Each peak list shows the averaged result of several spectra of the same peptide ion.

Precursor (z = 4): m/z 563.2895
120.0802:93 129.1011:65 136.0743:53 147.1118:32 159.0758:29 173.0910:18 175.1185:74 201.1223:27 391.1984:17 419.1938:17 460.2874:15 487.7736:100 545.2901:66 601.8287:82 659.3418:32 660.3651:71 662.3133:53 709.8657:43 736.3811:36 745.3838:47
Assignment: DKVGDFVATDLDTGRPSTTVR
Confidence: very likely, 90%
Modified residues: none | Elemental formula: C95H156N28O35 | Calculated mass: 2249.1288 Da | Explained intensity: 81% | Bond coverage: 9 of 20 | Protein: Desmoglein-1 (DSG1, Q02413) | Protein positions: 402-422 | Residues whose order the peaks leave open: D1-F6, T13-R15, P16-V20
Fragment matches: 175.12 is y_1 +R, 660.37 is y_6, 487.77 is y_9(2+) +TGR, 545.29 is y_10(2+) +D, 601.83 is y_11(2+) +L, 659.34 is y_12(2+) +D, 709.87 is y_13(2+) +T, 745.38 is y_14(2+) +A, 662.31 is b_6, 736.38 is y_14-H2O(2+), 159.08 is internal TG, 173.09 is internal AT, 201.12 is internal TV, 419.19 is internal VGDF, 120.08 is Imm-F

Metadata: In terms of species, the sample is from Homo sapiens. Spectra were acquired by HCD fragmentation.